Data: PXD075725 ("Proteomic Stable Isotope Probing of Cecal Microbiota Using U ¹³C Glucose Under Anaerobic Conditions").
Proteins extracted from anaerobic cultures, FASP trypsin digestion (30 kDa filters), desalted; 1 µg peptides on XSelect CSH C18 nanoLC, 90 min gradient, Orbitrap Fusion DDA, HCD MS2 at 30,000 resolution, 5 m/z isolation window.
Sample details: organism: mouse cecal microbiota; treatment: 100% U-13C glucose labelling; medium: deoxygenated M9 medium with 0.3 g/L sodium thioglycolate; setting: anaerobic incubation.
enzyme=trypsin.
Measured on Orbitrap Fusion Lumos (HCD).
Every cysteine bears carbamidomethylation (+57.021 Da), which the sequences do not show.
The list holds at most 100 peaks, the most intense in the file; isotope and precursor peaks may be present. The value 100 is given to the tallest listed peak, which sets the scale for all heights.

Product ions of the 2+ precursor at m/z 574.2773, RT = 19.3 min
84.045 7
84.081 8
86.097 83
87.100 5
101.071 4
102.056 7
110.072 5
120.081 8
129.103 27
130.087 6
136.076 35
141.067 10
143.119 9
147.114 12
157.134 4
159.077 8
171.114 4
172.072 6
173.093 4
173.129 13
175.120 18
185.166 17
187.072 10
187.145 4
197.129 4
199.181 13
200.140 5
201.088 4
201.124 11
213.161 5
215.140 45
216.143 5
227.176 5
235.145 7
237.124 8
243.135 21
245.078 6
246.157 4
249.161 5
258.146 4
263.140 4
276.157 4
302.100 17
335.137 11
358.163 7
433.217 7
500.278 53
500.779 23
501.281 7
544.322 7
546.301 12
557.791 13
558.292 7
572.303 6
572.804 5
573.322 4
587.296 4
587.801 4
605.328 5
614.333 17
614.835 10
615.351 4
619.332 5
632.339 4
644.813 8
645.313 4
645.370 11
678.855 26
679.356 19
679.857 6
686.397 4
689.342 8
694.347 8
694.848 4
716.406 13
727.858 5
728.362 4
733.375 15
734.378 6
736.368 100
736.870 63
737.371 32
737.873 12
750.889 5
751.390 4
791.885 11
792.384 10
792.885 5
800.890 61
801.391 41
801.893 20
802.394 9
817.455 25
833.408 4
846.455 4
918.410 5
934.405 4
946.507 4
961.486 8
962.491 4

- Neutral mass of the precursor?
  1146.540 Da; that is (m/z − 1.00728) times 2.

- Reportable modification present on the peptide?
  No modification to report.

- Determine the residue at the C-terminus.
  Lysine (K)

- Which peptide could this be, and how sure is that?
  * ADDLNTELEK, confident, 99%

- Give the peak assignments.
  147.114 = y1 | 276.157 = y2 | 619.332 = y5 | 733.375 = y6 | 846.455 = y7 | 961.486 = y8 | 187.072 = b2 | 302.100 = b3 | 129.103 = y1-18 | 130.087 = y1-17 | 258.146 = y2-18 | 500.278 = y4-18 | 159.077 = a2 | 84.045 = Imm-E-18 | 84.081 = Imm-K-17 | 86.097 = Imm-L/I | 102.056 = Imm-E | 87.100 = Imm-L/I 13C | 501.281 = y4-18 13C | 734.378 = y6 13C | 962.491 = y8 13C